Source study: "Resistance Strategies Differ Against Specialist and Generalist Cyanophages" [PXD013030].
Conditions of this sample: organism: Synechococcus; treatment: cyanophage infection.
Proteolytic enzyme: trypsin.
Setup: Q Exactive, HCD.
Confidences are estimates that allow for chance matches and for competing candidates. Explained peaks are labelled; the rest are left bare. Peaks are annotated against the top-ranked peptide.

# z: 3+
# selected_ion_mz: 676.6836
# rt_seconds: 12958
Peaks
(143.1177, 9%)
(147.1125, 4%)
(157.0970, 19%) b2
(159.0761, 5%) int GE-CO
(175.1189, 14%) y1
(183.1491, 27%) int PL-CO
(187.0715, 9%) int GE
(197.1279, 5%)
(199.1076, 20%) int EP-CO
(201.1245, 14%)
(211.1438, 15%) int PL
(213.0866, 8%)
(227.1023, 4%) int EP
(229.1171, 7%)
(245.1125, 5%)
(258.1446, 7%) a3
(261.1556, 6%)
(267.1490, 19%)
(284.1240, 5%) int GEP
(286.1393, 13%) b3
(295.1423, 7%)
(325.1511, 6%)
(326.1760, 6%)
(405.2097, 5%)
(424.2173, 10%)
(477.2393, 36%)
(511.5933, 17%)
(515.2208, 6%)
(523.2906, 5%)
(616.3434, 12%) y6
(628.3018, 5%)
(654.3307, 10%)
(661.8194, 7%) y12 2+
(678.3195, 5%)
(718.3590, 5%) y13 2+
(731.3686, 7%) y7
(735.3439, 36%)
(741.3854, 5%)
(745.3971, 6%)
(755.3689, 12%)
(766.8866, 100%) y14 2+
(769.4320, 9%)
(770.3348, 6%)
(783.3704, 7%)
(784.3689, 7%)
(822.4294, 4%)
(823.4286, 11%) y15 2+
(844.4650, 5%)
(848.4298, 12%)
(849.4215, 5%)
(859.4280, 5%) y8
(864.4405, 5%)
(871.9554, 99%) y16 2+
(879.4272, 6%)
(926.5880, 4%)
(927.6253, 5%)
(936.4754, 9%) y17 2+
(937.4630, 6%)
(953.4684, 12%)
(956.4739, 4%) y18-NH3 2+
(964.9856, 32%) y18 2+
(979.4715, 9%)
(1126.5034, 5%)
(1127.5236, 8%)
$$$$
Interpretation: VGEPLPLAQLEQDGAELAR and a sodium ion in place of a proton (+21.982 Da), position not fixed by the fragments, 90%
Precursor neutral mass: 2027.029 Da